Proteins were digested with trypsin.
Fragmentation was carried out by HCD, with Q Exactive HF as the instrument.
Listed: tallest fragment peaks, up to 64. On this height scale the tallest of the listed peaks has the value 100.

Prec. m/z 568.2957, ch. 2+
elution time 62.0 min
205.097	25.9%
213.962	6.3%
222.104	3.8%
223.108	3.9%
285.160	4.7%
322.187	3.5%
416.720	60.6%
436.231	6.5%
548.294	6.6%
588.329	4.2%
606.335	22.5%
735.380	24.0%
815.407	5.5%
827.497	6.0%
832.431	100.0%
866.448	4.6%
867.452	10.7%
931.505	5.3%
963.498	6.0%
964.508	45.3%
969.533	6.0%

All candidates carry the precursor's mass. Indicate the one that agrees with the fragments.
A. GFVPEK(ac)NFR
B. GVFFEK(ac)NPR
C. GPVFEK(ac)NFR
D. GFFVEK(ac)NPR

Candidate A. The matched b and y ions number 8 for A, 2 for B, 4 for C and 2 for D.

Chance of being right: 0.90
Fragment assignments: 832.431 -> y6+, 416.720 -> y6++, 205.097 -> b2+, 735.380 -> y5+, 606.335 -> y4+, 436.231 -> y3+, 815.407 -> y6-NH3+, 931.505 -> y7+, 588.329 -> y4-H2O+, 322.187 -> y2+